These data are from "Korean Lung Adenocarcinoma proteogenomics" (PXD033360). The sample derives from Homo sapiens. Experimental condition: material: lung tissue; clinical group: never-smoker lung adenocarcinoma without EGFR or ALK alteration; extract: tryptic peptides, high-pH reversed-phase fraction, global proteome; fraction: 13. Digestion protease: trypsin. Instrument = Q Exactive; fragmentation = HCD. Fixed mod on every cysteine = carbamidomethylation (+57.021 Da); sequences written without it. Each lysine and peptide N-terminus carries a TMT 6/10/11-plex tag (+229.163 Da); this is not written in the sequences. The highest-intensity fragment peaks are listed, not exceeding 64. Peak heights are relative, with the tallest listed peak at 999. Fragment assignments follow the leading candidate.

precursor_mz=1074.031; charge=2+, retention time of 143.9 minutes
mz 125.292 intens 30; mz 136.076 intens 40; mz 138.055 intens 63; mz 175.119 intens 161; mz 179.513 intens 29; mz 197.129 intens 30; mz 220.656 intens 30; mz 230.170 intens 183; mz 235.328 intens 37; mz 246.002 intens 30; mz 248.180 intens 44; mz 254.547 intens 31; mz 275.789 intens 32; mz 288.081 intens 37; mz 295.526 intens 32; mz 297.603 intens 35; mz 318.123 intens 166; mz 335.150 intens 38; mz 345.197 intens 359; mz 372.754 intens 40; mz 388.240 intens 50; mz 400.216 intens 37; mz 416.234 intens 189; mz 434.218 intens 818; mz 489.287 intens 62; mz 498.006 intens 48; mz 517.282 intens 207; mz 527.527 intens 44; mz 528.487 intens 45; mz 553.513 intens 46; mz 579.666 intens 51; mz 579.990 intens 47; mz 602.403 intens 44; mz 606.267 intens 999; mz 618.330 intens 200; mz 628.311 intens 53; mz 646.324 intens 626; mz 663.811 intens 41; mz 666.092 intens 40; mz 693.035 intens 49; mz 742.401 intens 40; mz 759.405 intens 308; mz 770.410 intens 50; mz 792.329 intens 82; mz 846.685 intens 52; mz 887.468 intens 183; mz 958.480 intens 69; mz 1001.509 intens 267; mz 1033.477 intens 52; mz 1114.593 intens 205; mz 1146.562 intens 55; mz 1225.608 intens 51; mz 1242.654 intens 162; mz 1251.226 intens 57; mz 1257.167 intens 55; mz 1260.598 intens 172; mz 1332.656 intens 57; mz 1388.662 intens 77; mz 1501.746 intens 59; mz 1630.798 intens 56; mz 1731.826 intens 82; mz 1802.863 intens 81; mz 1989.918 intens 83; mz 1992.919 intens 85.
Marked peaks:
ion	m/z
y1	175.119
intact tag	230.170
internal DGD	288.081
y2-NH3	318.123
y2	335.150
b1	345.197
a2	388.240
b2	416.234
y3	434.218
a3	489.287
b3	517.282
y5	606.267
a4	618.330
b4-H2O	628.311
b4	646.324
b5	759.405
y7	792.329
b6	887.468
b7	1001.509
y9	1033.477
b8	1114.593
y10	1146.562
b9	1242.654
y11	1260.598
y12	1388.662
y13	1501.746
y14	1630.798
y15	1731.826
y16	1802.863
First choice: DATEIQNIQIADGDVCR [0.99]
Modified residues: only the fixed ones
Elemental formula: C85[13C]4H148N25[15N]O33S
Share of listed intensity explained: 79%
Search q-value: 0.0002
Protein match: Vacuolar protein sorting-associated protein 26C (VPS26C, O14972)